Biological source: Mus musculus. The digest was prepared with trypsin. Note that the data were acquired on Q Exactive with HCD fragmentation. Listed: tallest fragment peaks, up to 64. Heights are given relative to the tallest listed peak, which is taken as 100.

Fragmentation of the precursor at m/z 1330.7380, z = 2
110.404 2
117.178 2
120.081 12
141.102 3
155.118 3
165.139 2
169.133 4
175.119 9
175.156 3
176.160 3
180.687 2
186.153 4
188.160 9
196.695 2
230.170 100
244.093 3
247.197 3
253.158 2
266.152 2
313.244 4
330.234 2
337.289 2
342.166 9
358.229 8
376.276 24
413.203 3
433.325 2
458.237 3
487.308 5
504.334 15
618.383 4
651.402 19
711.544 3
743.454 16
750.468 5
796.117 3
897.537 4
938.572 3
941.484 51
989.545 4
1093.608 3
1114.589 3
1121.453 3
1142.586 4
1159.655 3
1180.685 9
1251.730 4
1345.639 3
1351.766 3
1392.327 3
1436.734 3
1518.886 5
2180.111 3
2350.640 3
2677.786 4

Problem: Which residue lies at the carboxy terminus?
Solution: Lysine, i.e. K.

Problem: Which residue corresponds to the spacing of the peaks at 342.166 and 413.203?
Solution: A residue mass of 71.037, that of alanine (A), matches the observed gap of 71.037.

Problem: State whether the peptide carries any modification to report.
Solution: Yes. Modification(s): acetylation on the N-terminus, a TMT 6/10/11-plex tag on K8 and a TMT 6/10/11-plex tag on K20.

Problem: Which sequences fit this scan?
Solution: (+42.01)-ADLANEEK(+229.16)PAVAPSVFVFQK(+229.16)
Chance of being right: 99%

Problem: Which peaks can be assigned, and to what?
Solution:
F immonium	120.081
cleaved tag	230.170
b3	342.166
y1	376.276
b4	413.203
y2-NH3	487.308
y2	504.334
y3	651.402
y4	750.468
y5	897.537
y13++	938.572
a8	1114.589
b8	1142.586
y8	1180.685
y9	1251.730
y12	1518.886

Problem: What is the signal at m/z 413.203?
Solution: Identity of m/z 413.203: b4 - the first 4 residues (ADLA), charge 1+.